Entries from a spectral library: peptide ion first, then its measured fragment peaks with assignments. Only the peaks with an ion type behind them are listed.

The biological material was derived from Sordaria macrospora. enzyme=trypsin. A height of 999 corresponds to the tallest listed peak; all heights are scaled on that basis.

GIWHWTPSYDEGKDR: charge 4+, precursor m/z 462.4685
{136.076, 355} "Y immonium", {143.118, 999} "a2", {157.097, 105} "internal PS-CO", {159.092, 314} "y4^3", {167.081, 20} "internal PS-H2O", {171.113, 106} "b2", {175.119, 211} "y1", {185.092, 84} "internal PS", {251.102, 31} "internal SY", {260.138, 22} "internal WT-CO"
{288.134, 25} "internal WT", {290.145, 106} "y2", {296.152, 95} "internal WH-CO", {302.656, 43} "y5^2", {324.146, 668} "internal WH", {418.238, 21} "y3", {425.194, 21} "internal HWT", {475.262, 387} "y4", {494.251, 21} "b4", {510.225, 158} "internal WHW"
{586.294, 251} "y5-H2O", {604.305, 349} "y5", {611.269, 96} "internal WHWT", {719.333, 532} "y6", {781.372, 22} "b6", {882.396, 379} "y7", {951.418, 24} "y8-H2O", {969.428, 445} "y8", {1066.476, 905} "y9", {1167.530, 86} "y10"
{1335.590, 34} "y11-H2O"
Reliability: almost certain, 99%

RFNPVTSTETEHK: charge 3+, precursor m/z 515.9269
{110.070, 70} "H immonium", {129.102, 43} "y1-H2O", {130.086, 12} "y1-NH3", {147.113, 23} "y1", {161.092, 16} "internal TS-CO", {171.076, 14} "internal TS-H2O", {189.087, 15} "internal TS", {258.140, 22} "b4^2", {266.161, 60} "y2-H2O", {284.172, 110} "y2"
{304.176, 16} "b2", {390.225, 31} "a3", {395.204, 15} "y3-H2O", {413.214, 19} "y3", {418.219, 999} "b3", {514.263, 70} "y4", {586.344, 104} "a5", {614.340, 82} "b5", {625.289, 22} "y5-H2O", {643.304, 45} "y5"
{715.382, 47} "b6", {744.352, 68} "y6", {813.368, 12} "y7-H2O", {831.385, 114} "y7", {914.424, 33} "y8-H2O", {932.430, 302} "y8"
Reliability: almost certain, 99%